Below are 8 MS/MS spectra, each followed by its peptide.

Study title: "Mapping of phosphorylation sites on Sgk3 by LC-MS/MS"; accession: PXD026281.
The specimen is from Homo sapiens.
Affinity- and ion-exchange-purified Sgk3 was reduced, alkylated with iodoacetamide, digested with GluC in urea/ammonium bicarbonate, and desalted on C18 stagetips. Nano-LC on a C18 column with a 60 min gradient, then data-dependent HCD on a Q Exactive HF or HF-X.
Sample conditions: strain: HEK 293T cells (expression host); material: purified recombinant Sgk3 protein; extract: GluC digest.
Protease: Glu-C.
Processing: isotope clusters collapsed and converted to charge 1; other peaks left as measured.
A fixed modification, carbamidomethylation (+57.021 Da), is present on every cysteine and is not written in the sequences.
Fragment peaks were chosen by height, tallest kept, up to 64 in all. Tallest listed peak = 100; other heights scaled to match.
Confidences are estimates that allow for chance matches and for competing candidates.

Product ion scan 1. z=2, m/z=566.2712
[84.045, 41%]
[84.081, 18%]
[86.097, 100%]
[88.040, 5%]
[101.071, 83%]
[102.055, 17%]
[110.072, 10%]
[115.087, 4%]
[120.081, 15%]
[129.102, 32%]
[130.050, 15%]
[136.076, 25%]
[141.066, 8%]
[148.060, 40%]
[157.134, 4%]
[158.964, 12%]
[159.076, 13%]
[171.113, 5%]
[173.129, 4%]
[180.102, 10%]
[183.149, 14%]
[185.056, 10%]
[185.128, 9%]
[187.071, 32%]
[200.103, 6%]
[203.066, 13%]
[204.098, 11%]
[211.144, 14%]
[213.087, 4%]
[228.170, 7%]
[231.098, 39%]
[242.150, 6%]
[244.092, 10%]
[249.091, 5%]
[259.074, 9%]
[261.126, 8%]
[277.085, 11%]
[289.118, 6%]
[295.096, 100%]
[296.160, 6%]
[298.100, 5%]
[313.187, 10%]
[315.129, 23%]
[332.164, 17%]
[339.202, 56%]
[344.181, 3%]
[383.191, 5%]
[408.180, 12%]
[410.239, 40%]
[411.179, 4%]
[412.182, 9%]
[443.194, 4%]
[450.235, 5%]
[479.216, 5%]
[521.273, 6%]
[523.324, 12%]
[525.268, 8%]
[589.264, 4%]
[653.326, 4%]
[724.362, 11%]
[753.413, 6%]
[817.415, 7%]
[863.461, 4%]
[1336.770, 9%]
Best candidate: ADQPLQAIM[Oxidation]E
Certainty: 99%
Modifications: oxidation on M9
Matched intensity: 69%
Residues whose order the peaks leave open: A1-D2
Marked peaks: 84.045 is Imm-E-H2O | 86.097 is Imm-L/I | 88.040 is Imm-D | 101.071 is Imm-Q | 102.055 is Imm-E | 130.050 is y1-H2O | 148.060 is y1 | 159.076 is a2 | 187.071 is b2 | 231.098 is y2-CH4SO | 277.085 is y2-H2O | 295.096 is y2 | 298.100 is b3-NH3 | 313.187 is int. LQA | 315.129 is b3 | 332.164 is int. AIM[Oxidation] | 339.202 is int. QPL | 344.181 is y3-CH4SO | 408.180 is y3 | 410.239 is int. PLQA | 412.182 is b4 | 479.216 is y4 | 523.324 is int. PLQAI | 525.268 is b5 | 589.264 is y5-H2O | 653.326 is b6 | 724.362 is b7 | 753.413 is y7-CH4SO | 817.415 is y7

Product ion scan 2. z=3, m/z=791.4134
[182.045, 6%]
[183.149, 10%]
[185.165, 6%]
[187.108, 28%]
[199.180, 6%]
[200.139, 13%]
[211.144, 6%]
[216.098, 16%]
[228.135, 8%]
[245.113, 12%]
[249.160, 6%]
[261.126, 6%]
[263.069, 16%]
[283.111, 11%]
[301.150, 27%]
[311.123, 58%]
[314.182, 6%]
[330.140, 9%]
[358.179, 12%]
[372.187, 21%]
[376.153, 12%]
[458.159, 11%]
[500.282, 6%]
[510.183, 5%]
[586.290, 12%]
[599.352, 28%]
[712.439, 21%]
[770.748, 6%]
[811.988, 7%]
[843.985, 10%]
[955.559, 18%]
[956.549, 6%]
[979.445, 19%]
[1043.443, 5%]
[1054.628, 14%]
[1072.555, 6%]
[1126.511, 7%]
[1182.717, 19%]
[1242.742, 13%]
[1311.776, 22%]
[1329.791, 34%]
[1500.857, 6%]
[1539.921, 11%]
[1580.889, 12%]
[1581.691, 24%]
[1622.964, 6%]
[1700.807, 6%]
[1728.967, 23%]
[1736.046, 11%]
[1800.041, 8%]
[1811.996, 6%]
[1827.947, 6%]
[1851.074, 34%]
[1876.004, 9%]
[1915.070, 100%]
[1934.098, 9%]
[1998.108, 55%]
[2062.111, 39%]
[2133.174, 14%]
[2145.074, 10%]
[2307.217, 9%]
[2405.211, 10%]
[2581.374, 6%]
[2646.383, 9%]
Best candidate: SVNAKVLKDVKFPLM[Oxidation]LDM[Oxidation]YE
Certainty: 99%
Modifications: oxidation on M15 and oxidation on M18
Matched intensity: 72%
Residues whose order the peaks leave open: S1-V2, K8-D9, P13-L14, Y19-E20
Marked peaks: 183.149 is int. PL-CO | 187.108 is b2 | 200.139 is int. AK | 211.144 is int. PL | 261.126 is int. LM[Oxidation] | 263.069 is int. DM[Oxidation] | 301.150 is b3 | 311.123 is y2 | 314.182 is int. NAK | 358.179 is int. PLM[Oxidation] | 372.187 is b4 | 376.153 is int. M[Oxidation]LD | 458.159 is y3 | 500.282 is b5 | 586.290 is int. PLM[Oxidation]LD | 599.352 is b6 | 712.439 is b7 | 843.985 is b15++ | 955.559 is b9 | 979.445 is y8-CH4SO | 1043.443 is y8 | 1054.628 is b10 | 1126.511 is y9-CH4SO | 1182.717 is b11 | 1311.776 is b12-H2O | 1329.791 is b12 | 1539.921 is b14 | 1622.964 is b15-CH4SO | 1736.046 is b16-CH4SO | 1800.041 is b16 | 1851.074 is b17-CH4SO | 1915.070 is b17 | 1998.108 is b18-CH4SO | 2062.111 is b18

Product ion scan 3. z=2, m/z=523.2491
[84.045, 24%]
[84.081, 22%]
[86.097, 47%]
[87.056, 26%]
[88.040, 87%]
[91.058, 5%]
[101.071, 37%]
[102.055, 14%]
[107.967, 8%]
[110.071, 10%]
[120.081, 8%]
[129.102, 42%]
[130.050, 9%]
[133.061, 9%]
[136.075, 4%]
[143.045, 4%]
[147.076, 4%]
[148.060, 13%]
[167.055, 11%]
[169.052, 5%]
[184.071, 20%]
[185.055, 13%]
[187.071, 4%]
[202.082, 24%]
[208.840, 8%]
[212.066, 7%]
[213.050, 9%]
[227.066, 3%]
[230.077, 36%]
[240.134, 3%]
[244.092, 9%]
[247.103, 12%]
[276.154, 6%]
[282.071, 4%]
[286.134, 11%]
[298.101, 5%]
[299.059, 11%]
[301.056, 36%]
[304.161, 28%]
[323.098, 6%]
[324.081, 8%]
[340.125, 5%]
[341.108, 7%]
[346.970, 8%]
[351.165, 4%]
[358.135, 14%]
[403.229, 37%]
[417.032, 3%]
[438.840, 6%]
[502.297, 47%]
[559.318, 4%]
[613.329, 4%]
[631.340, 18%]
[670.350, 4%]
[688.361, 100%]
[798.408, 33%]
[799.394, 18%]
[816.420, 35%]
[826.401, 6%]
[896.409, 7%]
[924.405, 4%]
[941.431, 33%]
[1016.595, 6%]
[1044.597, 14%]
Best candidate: NDQGEVVRE
Certainty: 99%
Modifications: none
Matched intensity: 61%
Residues whose order the peaks leave open: N1-D2
Marked peaks: 84.045 is Imm-E-H2O | 87.056 is a1 | 88.040 is Imm-D | 101.071 is Imm-Q | 102.055 is Imm-E | 130.050 is y1-H2O | 148.060 is y1 | 187.071 is int. GE | 202.082 is a2 | 212.066 is b2-H2O | 213.050 is b2-NH3 | 230.077 is b2 | 244.092 is int. DQ | 304.161 is y2 | 340.125 is b3-H2O | 341.108 is b3-NH3 | 358.135 is b3 | 403.229 is y3 | 502.297 is y4 | 613.329 is y5-H2O | 631.340 is y5 | 670.350 is y6-H2O | 688.361 is y6 | 798.408 is y7-H2O | 799.394 is y7-NH3 | 816.420 is y7

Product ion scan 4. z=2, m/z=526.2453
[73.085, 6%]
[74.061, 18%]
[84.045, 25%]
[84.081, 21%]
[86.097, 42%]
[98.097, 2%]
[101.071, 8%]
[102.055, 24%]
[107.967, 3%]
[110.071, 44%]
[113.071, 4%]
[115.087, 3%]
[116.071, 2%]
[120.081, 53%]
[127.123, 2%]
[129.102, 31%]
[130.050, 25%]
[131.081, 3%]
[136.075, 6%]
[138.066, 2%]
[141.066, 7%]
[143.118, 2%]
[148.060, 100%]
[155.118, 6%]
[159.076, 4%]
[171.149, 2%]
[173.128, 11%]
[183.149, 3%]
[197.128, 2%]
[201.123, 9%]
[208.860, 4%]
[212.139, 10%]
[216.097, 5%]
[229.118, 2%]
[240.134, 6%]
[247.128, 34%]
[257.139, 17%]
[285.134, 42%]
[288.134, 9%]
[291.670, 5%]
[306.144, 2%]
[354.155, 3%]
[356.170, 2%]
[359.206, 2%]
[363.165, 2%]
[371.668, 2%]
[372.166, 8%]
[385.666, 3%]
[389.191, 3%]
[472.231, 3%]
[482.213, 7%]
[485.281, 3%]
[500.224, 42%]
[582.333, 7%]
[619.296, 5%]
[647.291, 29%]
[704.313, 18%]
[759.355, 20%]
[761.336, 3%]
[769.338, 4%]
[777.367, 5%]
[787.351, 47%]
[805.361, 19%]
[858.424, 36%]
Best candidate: HFSQFGTVE
Certainty: 99%
Modifications: none
Matched intensity: 72%
Residues whose order the peaks leave open: H1-F2
Marked peaks: 74.061 is Imm-T | 84.045 is Imm-E-H2O | 101.071 is Imm-Q | 102.055 is Imm-E | 110.071 is Imm-H | 120.081 is Imm-F | 130.050 is y1-H2O | 131.081 is int. GT-CO | 141.066 is int. GT-H2O | 148.060 is y1 | 159.076 is int. GT | 173.128 is int. TV-CO | 201.123 is int. TV | 216.097 is int. SQ | 229.118 is y2-H2O | 247.128 is y2 | 257.139 is a2 | 285.134 is b2 | 288.134 is int. FGT-H2O | 306.144 is int. FGT | 354.155 is b3-H2O | 363.165 is int. FSQ | 372.166 is b3 | 472.231 is a4 | 482.213 is b4-H2O | 500.224 is b4 | 619.296 is a5 | 647.291 is b5 | 704.313 is b6 | 777.367 is a7 | 787.351 is b7-H2O | 805.361 is b7

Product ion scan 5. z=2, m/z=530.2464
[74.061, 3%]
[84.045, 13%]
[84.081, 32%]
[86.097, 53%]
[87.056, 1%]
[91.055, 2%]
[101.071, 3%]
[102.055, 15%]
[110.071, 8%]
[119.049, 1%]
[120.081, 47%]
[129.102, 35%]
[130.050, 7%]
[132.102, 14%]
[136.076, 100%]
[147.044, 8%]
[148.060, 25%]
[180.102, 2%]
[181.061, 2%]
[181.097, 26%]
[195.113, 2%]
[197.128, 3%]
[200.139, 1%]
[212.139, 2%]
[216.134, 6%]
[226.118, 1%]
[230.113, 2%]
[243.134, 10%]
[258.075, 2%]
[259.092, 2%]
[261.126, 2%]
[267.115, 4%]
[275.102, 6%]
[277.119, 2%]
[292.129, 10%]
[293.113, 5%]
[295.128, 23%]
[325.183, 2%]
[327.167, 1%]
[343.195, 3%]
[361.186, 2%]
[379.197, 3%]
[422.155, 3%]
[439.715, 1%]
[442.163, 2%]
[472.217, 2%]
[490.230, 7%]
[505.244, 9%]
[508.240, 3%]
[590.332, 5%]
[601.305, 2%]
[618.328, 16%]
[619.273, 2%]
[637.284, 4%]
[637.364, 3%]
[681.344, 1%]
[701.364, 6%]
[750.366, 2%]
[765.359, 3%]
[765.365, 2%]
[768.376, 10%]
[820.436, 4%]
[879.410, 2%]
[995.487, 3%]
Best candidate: KM[Oxidation]TQIM[Oxidation]FE
Certainty: 99%
Modifications: oxidation on M2 and oxidation on M6
Matched intensity: 47%
Residues whose order the peaks leave open: K1-Q4
Marked peaks: 74.061 is Imm-T | 84.045 is Imm-E-H2O | 84.081 is Imm-K-NH3 | 86.097 is Imm-L/I | 101.071 is Imm-Q | 102.055 is Imm-E | 120.081 is Imm-F | 130.050 is y1-H2O | 148.060 is y1 | 212.139 is b2-CH4SO | 277.119 is y2-H2O | 295.128 is y2 | 343.195 is int. TQI | 442.163 is y3 | 490.230 is int. M[Oxidation]TQI | 505.244 is b4 | 590.332 is a5 | 601.305 is b5-NH3 | 618.328 is b5 | 701.364 is b6-CH4SO | 765.365 is b6

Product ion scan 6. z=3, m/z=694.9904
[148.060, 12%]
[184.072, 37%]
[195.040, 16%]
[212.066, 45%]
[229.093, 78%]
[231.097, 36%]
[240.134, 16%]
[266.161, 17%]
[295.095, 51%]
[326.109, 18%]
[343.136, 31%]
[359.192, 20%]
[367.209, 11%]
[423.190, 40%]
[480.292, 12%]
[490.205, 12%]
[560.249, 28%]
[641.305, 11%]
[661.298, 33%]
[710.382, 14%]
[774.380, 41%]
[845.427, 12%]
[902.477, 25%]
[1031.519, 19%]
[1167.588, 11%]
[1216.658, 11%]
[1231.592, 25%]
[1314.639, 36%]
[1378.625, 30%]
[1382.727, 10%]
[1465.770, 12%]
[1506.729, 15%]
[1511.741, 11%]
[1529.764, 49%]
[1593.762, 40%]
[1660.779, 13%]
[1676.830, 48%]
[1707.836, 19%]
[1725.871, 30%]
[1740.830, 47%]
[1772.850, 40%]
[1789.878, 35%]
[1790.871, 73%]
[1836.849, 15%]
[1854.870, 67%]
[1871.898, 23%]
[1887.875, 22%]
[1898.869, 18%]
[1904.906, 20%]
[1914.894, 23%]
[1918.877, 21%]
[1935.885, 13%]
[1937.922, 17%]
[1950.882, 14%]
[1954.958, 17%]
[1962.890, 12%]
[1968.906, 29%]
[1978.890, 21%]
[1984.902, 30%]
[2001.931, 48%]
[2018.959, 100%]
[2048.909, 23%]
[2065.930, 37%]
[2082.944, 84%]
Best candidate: NNNFSKM[Oxidation]AEEKLTHKM[Oxidation]E
Certainty: 99%
Modifications: oxidation on M7 and oxidation on M16
Matched intensity: 64%
Residues whose order the peaks leave open: A8-E9
Marked peaks: 148.060 is y1 | 212.066 is b2-NH3 | 229.093 is b2 | 231.097 is y2-CH4SO | 266.161 is int. HK | 295.095 is y2 | 326.109 is b3-NH3 | 343.136 is b3 | 359.192 is y3-CH4SO | 367.209 is int. THK | 423.190 is y3 | 480.292 is int. KLTH | 490.205 is b4 | 560.249 is y4 | 661.298 is y5 | 710.382 is y6-CH4SO | 774.380 is y6 | 902.477 is y7 | 1031.519 is y8 | 1231.592 is y10 | 1314.639 is y11-CH4SO | 1378.625 is y11 | 1506.729 is y12 | 1529.764 is y13-CH4SO | 1593.762 is y13 | 1660.779 is b14 | 1676.830 is y14-CH4SO | 1740.830 is y14 | 1790.871 is y15-CH4SO | 1836.849 is y15-H2O | 1854.870 is y15 | 1871.898 is b16-CH4SO | 1904.906 is y16-CH4SO | 1918.877 is b16-NH3 | 1968.906 is y16 | 2082.944 is prec

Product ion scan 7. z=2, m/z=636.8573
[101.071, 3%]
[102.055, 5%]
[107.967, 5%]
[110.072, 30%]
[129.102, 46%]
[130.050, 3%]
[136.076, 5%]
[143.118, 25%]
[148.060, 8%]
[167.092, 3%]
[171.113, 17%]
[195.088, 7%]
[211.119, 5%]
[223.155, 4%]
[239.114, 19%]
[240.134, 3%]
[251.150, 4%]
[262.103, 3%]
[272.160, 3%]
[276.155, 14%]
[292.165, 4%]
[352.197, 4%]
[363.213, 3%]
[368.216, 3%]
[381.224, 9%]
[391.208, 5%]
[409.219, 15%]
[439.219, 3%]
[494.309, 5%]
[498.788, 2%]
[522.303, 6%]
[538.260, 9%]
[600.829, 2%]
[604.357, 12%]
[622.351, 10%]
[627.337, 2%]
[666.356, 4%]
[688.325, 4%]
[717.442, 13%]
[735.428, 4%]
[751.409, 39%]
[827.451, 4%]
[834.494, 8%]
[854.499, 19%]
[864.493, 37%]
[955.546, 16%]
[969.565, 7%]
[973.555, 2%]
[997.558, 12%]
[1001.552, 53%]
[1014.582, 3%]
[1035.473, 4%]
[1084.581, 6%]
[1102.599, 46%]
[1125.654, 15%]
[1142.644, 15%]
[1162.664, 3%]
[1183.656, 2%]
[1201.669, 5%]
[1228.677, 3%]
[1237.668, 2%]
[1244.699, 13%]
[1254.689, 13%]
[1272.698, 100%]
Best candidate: AVTHIGRVYKE
Certainty: 99%
Modifications: none
Matched intensity: 70%
Residues whose order the peaks leave open: G6-R7
Marked peaks: 102.055 is Imm-E | 110.072 is Imm-H | 130.050 is y1-H2O | 136.076 is Imm-Y | 143.118 is a2 | 148.060 is y1 | 171.113 is b2 | 211.119 is int. TH-CO | 223.155 is int. HI-CO | 239.114 is int. TH | 251.150 is int. HI | 272.160 is b3 | 276.155 is y2 | 292.165 is int. YK | 352.197 is int. THI | 368.216 is b7++ | 381.224 is a4 | 391.208 is b4-H2O | 409.219 is b4 | 439.219 is y3 | 494.309 is a5 | 522.303 is b5 | 735.428 is b7 | 751.409 is y6 | 834.494 is b8 | 864.493 is y7 | 969.565 is a9 | 997.558 is b9 | 1001.552 is y8 | 1084.581 is y9-H2O | 1102.599 is y9 | 1125.654 is b10 | 1183.656 is y10-H2O | 1201.669 is y10 | 1272.698 is prec

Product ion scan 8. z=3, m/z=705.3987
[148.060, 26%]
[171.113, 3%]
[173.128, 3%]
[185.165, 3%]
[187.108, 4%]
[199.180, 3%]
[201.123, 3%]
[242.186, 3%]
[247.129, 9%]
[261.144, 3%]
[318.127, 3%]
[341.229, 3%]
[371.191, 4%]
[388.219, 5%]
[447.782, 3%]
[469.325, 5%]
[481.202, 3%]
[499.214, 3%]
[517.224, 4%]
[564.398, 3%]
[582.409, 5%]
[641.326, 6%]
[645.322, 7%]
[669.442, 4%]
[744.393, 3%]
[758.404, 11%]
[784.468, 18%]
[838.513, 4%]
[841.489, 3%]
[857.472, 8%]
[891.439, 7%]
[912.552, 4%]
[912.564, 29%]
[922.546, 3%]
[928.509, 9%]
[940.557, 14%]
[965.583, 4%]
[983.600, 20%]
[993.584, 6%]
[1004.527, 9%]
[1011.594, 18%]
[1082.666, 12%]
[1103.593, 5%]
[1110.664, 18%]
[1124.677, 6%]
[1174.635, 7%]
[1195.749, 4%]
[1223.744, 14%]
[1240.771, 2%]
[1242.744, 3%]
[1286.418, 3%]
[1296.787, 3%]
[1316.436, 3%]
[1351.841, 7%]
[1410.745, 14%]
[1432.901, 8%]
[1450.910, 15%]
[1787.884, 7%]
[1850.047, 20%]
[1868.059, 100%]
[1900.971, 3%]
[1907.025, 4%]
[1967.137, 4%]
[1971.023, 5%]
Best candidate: RLAKLSDGVAVLKVGGTSDVE
Certainty: 99%
Modifications: none
Matched intensity: 74%
Residues whose order the peaks leave open: R1-A3, G15-D19
Marked peaks: 148.060 is y1 | 171.113 is int. VA | 173.128 is int. LS-CO | 201.123 is int. LS | 242.186 is int. KL | 247.129 is y2 | 341.229 is b3 | 469.325 is b4 | 564.398 is b5-H2O | 582.409 is b5 | 669.442 is b6 | 784.468 is b7 | 841.489 is b8 | 891.439 is y9 | 912.564 is a9 | 922.546 is b9-H2O | 940.557 is b9 | 983.600 is a10 | 993.584 is b10-H2O | 1004.527 is y10 | 1011.594 is b10 | 1082.666 is a11 | 1103.593 is y11 | 1110.664 is b11 | 1174.635 is y12 | 1195.749 is a12 | 1223.744 is b12 | 1351.841 is b13 | 1432.901 is b14-H2O | 1450.910 is b14 | 1850.047 is b19-H2O | 1868.059 is b19 | 1967.137 is b20